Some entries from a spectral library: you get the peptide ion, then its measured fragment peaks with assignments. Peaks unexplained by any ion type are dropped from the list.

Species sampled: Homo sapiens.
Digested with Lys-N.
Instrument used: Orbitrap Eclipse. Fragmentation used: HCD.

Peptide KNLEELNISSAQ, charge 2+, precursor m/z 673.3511
130.050 47% (y1-NH3)
147.076 100% (y1)
201.087 14% (y2-NH3)
218.113 41% (y2)
485.257 18% (internal LEEL)
614.325 13% (b5)
727.397 22% (b6)
823.434 14% (b7-H2O)
824.409 16% (b7-NH3)
841.445 53% (b7)
954.519 19% (b8)
Confidence: 0.99

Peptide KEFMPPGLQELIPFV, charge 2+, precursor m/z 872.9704
120.081 29% (immonium F)
265.154 25% (y2)
362.208 100% (y3)
536.254 10% (b4)
622.324 18% (internal PPGLQE)
638.351 7% (internal PGLQEL)
864.456 10% (precursor-NH3 2+)
900.470 10% (b8)
901.474 12% (b8 13C)
1028.536 9% (b9)
1157.569 17% (b10)
1270.658 27% (b11)
1383.745 50% (b12)
Confidence: 0.99